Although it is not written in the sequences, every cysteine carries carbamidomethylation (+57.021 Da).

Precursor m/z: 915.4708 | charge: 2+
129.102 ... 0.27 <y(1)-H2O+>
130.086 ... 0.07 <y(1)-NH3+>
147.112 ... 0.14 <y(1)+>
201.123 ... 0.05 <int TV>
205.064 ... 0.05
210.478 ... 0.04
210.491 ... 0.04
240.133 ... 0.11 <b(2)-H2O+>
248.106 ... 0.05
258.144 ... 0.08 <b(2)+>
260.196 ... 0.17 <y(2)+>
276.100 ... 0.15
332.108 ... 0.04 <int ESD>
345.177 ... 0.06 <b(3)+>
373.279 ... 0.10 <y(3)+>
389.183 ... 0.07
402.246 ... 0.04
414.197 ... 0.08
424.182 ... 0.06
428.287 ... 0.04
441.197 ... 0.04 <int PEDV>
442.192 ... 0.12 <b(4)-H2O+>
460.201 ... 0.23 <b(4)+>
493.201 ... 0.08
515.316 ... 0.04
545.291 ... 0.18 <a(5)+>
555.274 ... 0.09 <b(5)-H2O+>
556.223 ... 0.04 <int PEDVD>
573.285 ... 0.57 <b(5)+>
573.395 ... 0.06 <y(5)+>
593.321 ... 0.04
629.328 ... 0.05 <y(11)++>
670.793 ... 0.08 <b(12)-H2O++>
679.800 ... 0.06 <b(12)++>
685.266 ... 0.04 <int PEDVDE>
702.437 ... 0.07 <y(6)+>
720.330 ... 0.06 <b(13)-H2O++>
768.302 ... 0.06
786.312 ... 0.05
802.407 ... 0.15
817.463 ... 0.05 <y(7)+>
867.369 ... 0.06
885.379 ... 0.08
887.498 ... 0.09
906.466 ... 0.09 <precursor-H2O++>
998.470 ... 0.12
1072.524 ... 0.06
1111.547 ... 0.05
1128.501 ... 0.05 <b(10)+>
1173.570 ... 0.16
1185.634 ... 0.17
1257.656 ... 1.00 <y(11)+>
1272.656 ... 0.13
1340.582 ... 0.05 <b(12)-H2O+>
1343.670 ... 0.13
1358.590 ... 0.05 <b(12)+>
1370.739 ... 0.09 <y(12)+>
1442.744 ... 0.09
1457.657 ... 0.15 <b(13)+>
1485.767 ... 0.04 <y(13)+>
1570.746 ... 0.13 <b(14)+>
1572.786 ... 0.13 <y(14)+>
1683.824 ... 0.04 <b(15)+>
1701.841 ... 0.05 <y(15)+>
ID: KESDIPEDVDETVIIK
Est. probability: 99%
Elemental formula: C79H132N18O31
Precursor error: -1.9 ppm
Intensity explained: 69%
Neutral mass: 1828.927 Da

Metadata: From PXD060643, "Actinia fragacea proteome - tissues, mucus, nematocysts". The sample comes from Actinia fragacea. Recorded for this sample: material: nematocysts; extract: SDT buffer protein extract, trypsin digest. Enzymatic digestion was performed using trypsin. Data were collected on Q Exactive HF.